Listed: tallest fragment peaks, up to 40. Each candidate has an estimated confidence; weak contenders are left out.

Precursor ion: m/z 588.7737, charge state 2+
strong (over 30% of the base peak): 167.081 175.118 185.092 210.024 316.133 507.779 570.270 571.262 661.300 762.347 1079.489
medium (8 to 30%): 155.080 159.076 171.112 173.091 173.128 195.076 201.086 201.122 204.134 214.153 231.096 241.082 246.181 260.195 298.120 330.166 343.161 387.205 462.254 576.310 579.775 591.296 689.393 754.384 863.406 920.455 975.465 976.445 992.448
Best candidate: PSMVTPGAEC(cam)K - 0.99
Calculated mass: 1175.5315 Da
Precursor error: +1.2 ppm
Explained intensity: 30%
Cleavages seen: 5 of 10
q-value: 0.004
Measured neutral mass: 1175.533 Da
Fragment annotation: y6 at 661.300, y7 at 762.347, y9 at 992.448, y10 at 1079.489, b2 at 185.092, b3 at 316.133, b2-18 at 167.081, b3-18 at 298.120, p-18^2+ at 579.775

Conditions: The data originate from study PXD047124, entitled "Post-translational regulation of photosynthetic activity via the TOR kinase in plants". Taxon: Nicotiana benthamiana. The sample: material: leaf; treatment: biotin labelling; time: 2 h; extract: streptavidin enrichment of biotinylated proteins. For digestion, trypsin was used. Measured on Q Exactive (HCD).